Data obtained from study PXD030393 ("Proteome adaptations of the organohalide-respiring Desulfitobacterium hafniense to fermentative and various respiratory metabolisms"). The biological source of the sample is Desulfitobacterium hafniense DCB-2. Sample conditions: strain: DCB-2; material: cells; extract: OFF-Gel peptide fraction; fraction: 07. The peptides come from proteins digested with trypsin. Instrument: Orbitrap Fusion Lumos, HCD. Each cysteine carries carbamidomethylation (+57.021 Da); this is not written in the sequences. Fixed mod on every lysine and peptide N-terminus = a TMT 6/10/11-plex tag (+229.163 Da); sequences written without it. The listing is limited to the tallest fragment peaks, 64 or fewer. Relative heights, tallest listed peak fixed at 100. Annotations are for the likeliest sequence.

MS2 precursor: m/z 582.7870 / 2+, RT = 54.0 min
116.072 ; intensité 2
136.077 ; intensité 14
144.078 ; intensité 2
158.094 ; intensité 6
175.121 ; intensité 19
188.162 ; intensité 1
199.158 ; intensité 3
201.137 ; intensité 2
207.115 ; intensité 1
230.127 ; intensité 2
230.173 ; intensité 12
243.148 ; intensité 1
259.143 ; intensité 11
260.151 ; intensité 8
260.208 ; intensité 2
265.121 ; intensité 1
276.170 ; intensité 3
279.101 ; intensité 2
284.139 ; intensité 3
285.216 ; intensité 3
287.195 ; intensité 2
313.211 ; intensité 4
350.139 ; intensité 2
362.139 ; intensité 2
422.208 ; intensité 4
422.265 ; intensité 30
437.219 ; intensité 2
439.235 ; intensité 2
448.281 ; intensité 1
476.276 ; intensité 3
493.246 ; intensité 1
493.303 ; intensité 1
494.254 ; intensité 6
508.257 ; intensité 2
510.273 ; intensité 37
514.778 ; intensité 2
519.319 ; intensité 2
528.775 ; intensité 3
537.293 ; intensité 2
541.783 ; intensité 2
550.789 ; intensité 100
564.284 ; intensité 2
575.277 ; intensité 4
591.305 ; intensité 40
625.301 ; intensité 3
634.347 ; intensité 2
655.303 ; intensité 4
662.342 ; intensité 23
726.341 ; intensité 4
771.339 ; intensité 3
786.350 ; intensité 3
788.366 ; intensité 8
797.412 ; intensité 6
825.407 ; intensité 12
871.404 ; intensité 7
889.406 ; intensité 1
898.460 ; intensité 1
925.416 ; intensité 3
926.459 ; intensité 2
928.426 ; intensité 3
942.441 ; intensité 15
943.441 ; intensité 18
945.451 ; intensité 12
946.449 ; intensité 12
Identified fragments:
- 175.121: y1
- 276.170: y2
- 439.235: y3
- 510.273: y4
- 625.301: y5
- 788.366: y6
- 655.303: b3
- 726.341: b4
- 889.406: b5
- 158.094: y1-17
- 259.143: y2-17
- 422.208: y3-17
- 493.246: y4-17
- 771.339: y6-17
- 476.276: b2-64
- 591.305: b3-64
- 662.342: b4-64
- 825.407: b5-64
- 871.404: b5-18
- 926.459: b6-64
- 550.789: parent-64(2+)
- 350.139: YDA internal
- 136.077: imm Y
- 230.173: tag ion
Proposed peptide: M(ox)YDAYTR [99%]
Molecular formula: C48[13C]4H78N11[15N]O16S | Monoisotopic mass: 1163.5484 Da | Explained intensity: 65% | Backbone bonds with an ion: 6 of 6 | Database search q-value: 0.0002 | Protein's organism: Desulfitobacterium hafniense | Observed mass: 1163.559 Da